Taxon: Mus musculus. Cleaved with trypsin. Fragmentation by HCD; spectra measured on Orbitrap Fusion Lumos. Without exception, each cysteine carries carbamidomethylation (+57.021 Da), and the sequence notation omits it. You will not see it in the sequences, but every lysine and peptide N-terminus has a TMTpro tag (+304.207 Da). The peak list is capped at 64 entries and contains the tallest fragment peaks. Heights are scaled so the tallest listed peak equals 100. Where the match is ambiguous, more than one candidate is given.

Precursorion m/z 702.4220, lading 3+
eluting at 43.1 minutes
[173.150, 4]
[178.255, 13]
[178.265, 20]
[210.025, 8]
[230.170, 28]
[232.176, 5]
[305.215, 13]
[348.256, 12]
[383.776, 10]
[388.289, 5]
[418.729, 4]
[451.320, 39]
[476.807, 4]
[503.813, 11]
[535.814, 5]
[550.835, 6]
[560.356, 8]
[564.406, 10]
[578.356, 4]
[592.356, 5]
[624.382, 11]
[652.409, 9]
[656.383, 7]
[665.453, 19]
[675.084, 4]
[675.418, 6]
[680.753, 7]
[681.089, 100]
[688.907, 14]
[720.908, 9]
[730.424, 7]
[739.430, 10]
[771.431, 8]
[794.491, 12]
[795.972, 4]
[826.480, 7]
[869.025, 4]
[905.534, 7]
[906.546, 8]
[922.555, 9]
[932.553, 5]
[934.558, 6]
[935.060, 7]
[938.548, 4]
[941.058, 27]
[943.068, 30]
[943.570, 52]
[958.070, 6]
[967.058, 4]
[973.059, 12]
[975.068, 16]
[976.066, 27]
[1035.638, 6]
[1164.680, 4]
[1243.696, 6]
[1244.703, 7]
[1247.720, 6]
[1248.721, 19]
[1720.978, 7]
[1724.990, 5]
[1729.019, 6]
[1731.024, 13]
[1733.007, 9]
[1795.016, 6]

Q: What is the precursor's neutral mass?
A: Neutral mass = 3 × (m/z − 1.00728) = 2104.244 Da.

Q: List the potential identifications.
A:
#1 GKM(ox)ELQETIK [0.99]

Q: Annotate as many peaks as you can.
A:
681.09,parent-CH4SO^3
451.32,y1
665.45,y3
305.22,tag ion
794.49,y4
564.41,y2
720.91,b7^2
922.56,y5
906.55,y5-NH3 M+1
771.43,b8^2
656.38,b6^2
905.53,y5-NH3
1035.64,y6
1247.72,y8-CH4SO
535.81,b4^2
592.36,b5^2
1164.68,y7

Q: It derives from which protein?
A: NADH dehydrogenase [ubiquinone] 1 alpha subcomplex subunit 6 (Ndufa6, Q9CQZ5), residues 89 to 98.